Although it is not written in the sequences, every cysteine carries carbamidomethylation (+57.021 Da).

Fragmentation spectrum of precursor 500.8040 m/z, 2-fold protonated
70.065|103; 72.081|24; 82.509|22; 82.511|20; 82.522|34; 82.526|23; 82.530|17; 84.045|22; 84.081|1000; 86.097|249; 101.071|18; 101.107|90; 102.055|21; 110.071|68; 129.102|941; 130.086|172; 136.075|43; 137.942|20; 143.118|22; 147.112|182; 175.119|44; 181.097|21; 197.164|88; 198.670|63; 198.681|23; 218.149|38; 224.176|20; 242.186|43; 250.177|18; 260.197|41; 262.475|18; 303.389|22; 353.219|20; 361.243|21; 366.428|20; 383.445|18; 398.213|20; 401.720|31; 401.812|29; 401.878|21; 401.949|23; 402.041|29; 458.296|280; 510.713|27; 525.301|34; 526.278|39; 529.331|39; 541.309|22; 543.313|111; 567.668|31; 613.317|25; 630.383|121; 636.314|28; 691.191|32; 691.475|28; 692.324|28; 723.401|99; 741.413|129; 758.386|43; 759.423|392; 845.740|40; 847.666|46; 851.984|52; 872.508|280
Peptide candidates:
  KLETAPTIK - very strong
Modifications: none
Chemical formula: C45H81N11O14
Calculated mass: 999.5964 Da
Mass error: -3.0 ppm
Protein: Ig-like domain-containing protein (A0A5K4FAN4)
Protein positions: 900-908
Measured neutral mass: 999.593 Da
Explained peaks: 147.112 y1 +K, 260.197 y2 +I, 361.243 y3 +T, 458.296 y4 +P, 529.331 y5 +A, 630.383 y6 +T, 759.423 y7 +E, 872.508 y8 +L, 242.186 b2 +KL, 543.313 b5 +ETA, 741.413 b7 +PT, 129.102 y1-H2O, 130.086 y1-NH3, 224.176 b2-H2O, 353.219 b3-H2O, 525.301 b5-H2O, 723.401 b7-H2O, 101.107 a1, 70.065 imm P, 84.045 imm E-H2O, 84.081 imm K-NH3, 86.097 imm L/I, 102.055 imm E

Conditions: Origin (species): Schistosoma mansoni. Sample details: material: esophageal fragment of adult worm; time: adult, 45 days after mouse infection. The peptides come from proteins digested with trypsin. The mass spectrometer used for acquisition was Q Exactive HF.